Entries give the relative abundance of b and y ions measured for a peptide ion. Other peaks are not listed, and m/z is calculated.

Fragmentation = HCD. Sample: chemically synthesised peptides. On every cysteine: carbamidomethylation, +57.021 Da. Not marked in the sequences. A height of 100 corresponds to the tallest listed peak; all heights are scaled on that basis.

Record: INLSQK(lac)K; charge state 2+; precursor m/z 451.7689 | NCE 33
147.113	70	y1
228.134	86	b2
338.205	4	y5++
341.218	4	b3
347.229	72	y2
428.250	3	b4
475.287	20	y3
562.320	100	y4
675.404	81	y5
789.446	88	y6

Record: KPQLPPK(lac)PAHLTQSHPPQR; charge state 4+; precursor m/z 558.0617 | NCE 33
175.119	40	y1
226.155	16	b2
249.145	39	y4++
400.230	16	y3
400.879	7	y10+++
467.298	19	b4
475.744	10	y8++
497.283	100	y4
555.966	8	y14+++
588.316	47	y15+++
600.815	32	y10++
634.342	11	y5
684.860	46	y12++
798.449	13	b14++
833.445	16	y14++
861.519	13	b7
881.971	38	y15++
950.480	26	y8
1063.564	12	y9

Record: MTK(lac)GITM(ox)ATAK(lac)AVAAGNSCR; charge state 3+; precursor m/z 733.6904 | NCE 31
175.119	100	y1
217.109	9	b3++
233.095	9	b2
417.698	6	y8++
422.182	5	y3
426.204	20	b7++
433.212	26	b3
490.233	12	b4
512.246	7	b9++
536.225	1	y4
588.793	27	y11++
593.246	12	y5
603.317	11	b5
647.823	14	b11++
664.283	1	y6
674.836	4	y13++
683.341	9	b12++
732.875	4	b13++
798.877	5	y15++
851.400	8	b7
889.445	7	b17++
922.437	12	b8
1023.485	11	b9
1094.522	12	b10
1105.542	6	y10
1176.579	8	y11

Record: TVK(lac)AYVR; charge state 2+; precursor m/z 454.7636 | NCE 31
175.119	15	y1
201.123	20	b2
274.187	5	y2
318.174	1	b5++
354.706	18	y5++
401.239	5	b3
404.240	7	y6++
437.251	17	y3
472.277	1	b4
508.288	45	y4
635.340	1	b5
708.404	100	y5
807.472	4	y6

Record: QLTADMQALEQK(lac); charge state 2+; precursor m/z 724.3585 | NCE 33
242.150	100	b2
343.198	47	b3
414.235	13	b4
1034.482	98	y8
1105.519	54	y9
1206.567	71	y10

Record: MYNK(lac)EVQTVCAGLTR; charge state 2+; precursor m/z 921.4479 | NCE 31
175.119	100	y1
295.111	18	b2
388.708	2	y7++
389.251	4	y3
409.154	62	b3
446.272	24	y4
483.223	22	b7++
517.309	39	y5
609.270	59	b4
663.297	7	b10++
677.340	4	y6
698.815	6	b11++
738.313	67	b5
837.381	4	b6
1433.742	6	y12
1453.645	6	b12

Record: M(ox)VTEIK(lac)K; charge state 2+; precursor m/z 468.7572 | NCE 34
147.113	42	y1
247.111	34	b2
347.229	100	y2
348.159	11	b3
460.313	43	y3
589.356	20	y4
690.403	96	y5
789.472	13	y6

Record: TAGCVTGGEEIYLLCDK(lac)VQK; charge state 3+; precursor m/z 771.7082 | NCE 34
147.113	100	y1
173.092	42	b2
230.114	22	b3
275.171	41	y2
374.240	52	y3
574.356	59	y4
647.282	25	b7
689.383	66	y5
704.303	20	b8

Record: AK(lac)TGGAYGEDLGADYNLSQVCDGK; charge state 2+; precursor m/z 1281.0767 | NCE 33
147.113	6	y1
204.134	77	y2
272.160	100	b2
319.161	80	y3
373.208	62	b3
487.251	30	b5
558.288	21	b6
632.296	10	b13++
907.416	20	b9
1426.627	20	y13

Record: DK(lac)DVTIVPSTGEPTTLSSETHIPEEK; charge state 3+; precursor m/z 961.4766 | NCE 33
147.113	22	y1
276.155	22	y2
316.150	61	b2
431.177	81	b3
502.251	100	y4
530.246	17	b4
1020.492	47	y19++
1070.026	31	y20++
1568.780	25	y14

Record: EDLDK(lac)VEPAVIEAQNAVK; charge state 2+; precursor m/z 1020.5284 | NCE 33
147.113	8	y1
245.077	14	b2
431.261	6	y4
473.188	10	b4
559.320	13	y5
630.357	16	y6
673.304	22	b5
759.400	22	y7
872.484	18	y8
971.552	6	y9
1139.642	100	y11
1268.684	48	y12
1367.753	15	y13